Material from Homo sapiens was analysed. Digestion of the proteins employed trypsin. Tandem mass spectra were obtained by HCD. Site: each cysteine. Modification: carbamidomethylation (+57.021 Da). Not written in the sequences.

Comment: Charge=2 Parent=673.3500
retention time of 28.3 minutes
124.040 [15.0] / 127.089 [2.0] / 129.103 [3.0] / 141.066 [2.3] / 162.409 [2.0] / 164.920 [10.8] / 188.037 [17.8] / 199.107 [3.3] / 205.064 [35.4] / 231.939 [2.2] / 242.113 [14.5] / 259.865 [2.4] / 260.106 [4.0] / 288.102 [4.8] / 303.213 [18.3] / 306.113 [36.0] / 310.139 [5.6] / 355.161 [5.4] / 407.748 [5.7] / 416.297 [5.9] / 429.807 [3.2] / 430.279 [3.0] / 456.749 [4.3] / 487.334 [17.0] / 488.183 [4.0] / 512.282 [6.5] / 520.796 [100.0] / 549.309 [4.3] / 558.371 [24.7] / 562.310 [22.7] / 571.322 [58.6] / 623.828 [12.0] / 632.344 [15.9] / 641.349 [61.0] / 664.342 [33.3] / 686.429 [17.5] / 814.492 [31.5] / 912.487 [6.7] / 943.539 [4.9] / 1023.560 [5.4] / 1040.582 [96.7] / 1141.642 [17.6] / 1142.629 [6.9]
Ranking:
  GM(+15.99)TPEQQAAIRK	near certain, 99%
PTMs: oxidation on M2 | Formula: C55H96N18O19S | Intensity explained: 84% | Cleavages seen: 9 of 11 | Source protein: RIB43A-like with coiled-coils protein 1 (RIBC1, Q8N443) | Location: 276-287 | Protein's organism: Homo sapiens | Measured neutral mass: 1344.685 Da
Fragment annotation: 520.796 y9++; 1040.582 y9; 641.349 precursor-CH4SO++; 571.322 y10++; 306.113 b3; 205.064 b2; 664.342 precursor-H2O++; 814.492 y7; 558.371 y5; 562.310 y10-H2O++; 303.213 y2; 1141.642 y10; 686.429 y6; 487.334 y4; 242.113 b3-CH4SO; 512.282 y9-NH3++; 416.297 y3; 407.748 y7++; 1023.560 y9-NH3; 355.161 int(PEQ); 943.539 y8; 288.102 b3-H2O; 199.107 int(TP); 129.103 y1-H2O; 141.066 b2-CH4SO